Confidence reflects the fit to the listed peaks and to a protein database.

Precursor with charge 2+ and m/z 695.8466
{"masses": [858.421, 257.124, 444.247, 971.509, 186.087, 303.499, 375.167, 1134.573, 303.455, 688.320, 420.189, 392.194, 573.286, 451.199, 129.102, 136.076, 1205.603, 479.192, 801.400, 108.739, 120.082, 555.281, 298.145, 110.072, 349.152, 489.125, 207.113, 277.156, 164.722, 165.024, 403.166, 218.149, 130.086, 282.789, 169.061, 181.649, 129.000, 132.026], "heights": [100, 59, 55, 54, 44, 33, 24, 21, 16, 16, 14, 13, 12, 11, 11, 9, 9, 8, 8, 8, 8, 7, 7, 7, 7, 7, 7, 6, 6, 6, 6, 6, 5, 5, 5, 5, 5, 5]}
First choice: ANAYIGIDEPAEK
Match confidence: 0.99
Alternatives: none
Mods: none; Molecular formula: C61H95N15O22; Bond coverage: 8 of 12; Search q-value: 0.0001; From protein: Phenylalanine--tRNA ligase beta subunit (beta-PheRS, Q9VCA5); Species: Drosophila melanogaster; Neutral mass: 1389.679 Da; Residues the ladder does not order: A1-N2, P10-K13
Explained peaks:
y1-H2O: 129.10
y1-NH3: 130.09
immonium Y: 136.08
b2-NH3: 169.06
b2: 186.09
b3: 257.12
internal YI: 277.16
internal NAY: 349.15
y7-H2O^2: 392.19
b4-NH3: 403.17
b4: 420.19
y4: 444.25
y5-H2O: 555.28
y5: 573.29
y6: 688.32
y7: 801.40
y8: 858.42
y9: 971.51
y10: 1134.57
y11: 1205.60

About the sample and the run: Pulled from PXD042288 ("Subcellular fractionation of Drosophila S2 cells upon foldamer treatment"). Biological source: Drosophila melanogaster. The study examines how synthetic foldamers that mimic double-stranded DNA affect the chromatin-bound proteome, with a focus on interference with the origin recognition complex. Drosophila cells were grown with 10 µM foldamer or without foldamer for 48 h, then separated into subcellular fractions for proteomic comparison. Cells were separated with a subcellular protein fractionation kit with an adapted MNase step, then digested by iST with SP3. Peptides were run on nanoLC C18 with a 50-min gradient and DDA on a Q Exactive HF or Orbitrap Exploris 480. The sample: material: cultured cells; medium: Schneider's Drosophila medium; time: 48 h. The proteins were cleaved with trypsin. Fragmentation by HCD; spectra measured on Q Exactive HF.